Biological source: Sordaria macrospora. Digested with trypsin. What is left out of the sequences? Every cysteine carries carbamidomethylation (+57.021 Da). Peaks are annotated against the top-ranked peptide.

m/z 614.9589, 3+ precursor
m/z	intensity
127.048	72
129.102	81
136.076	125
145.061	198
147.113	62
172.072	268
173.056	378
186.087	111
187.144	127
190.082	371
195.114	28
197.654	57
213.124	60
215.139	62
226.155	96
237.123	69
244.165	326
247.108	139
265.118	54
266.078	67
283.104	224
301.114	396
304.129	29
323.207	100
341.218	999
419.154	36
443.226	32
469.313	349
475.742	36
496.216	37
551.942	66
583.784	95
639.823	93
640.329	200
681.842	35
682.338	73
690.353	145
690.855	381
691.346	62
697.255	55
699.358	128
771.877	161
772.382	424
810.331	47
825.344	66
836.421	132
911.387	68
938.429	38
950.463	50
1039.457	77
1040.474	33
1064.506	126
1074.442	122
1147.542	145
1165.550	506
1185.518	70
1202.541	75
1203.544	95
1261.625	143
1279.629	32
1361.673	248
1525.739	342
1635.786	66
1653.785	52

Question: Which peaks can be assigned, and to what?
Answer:
- 129.102: y1-H2O
- 136.076: immonium Y
- 145.061: a2
- 147.113: y1
- 173.056: b2
- 186.087: int GQ
- 187.144: int TL-CO
- 195.114: int PP
- 215.139: int TL
- 226.155: y2-H2O
- 237.123: int YT-CO
- 244.165: y2
- 247.108: int YT-H2O
- 265.118: int YT
- 283.104: b3-H2O
- 301.114: b3
- 323.207: y3-H2O
- 341.218: y3
- 443.226: int LTNN
- 469.313: y4
- 475.742: y8²⁺
- 496.216: int HDDK
- 639.823: y11²⁺
- 681.842: y12-NH3²⁺
- 682.338: y6-NH3
- 690.353: y12²⁺
- 699.358: y6
- 771.877: y13²⁺
- 836.421: y7
- 950.463: y8
- 1064.506: y9
- 1147.542: y10-H2O
- 1165.550: y10
- 1261.625: y11-NH3
- 1361.673: y12-H2O
- 1525.739: y13-NH3
- 1653.785: y14-NH3

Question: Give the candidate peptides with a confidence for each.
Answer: DGQYTLTNNHDDKPPK - confident, 99%